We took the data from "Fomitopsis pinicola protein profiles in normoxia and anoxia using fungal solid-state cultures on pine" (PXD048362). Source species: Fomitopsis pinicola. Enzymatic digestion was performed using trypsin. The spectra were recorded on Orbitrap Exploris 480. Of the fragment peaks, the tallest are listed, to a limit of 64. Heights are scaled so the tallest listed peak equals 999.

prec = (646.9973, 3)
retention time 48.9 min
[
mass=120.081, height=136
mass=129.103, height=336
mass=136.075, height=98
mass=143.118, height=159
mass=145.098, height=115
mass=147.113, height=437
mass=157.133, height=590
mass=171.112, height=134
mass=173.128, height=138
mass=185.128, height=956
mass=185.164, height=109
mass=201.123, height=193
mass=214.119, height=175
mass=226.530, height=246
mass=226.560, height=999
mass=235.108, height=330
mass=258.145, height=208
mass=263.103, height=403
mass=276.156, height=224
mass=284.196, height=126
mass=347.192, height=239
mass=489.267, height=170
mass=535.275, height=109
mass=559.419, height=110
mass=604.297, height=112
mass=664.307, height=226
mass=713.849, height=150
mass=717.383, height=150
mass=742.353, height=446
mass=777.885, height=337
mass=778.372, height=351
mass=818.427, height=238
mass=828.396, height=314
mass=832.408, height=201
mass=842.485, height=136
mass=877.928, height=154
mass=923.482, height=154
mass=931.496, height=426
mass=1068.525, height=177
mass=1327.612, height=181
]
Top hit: IAVTAGVGSDHVDLDAAAEK
Confidence: very high
Not ruled out: none close
Calculated monoisotopic mass: 1937.9694 Da
Mass error: +0.3 ppm
Matched intensity: 62%
Bonds covered: 14 of 19
Marked peaks: 147.113: y(1), 276.156: y(2), 347.192: y(3), 489.267: y(5), 604.297: y(6), 717.383: y(7), 832.408: y(8), 1068.525: y(10), 1327.612: y(13), 664.307: y(13)^2, 713.849: y(14)^2, 742.353: y(15)^2, 777.885: y(16)^2, 828.396: y(17)^2, 877.928: y(18)^2, 185.128: b(2), 284.196: b(3), 129.103: y(1)-18, 258.145: y(2)-18, 157.133: a(2), 143.118: int. AV-28, 171.112: int. AV, 173.128: int. VT-28, 201.123: int. VT, 214.119: int. GVG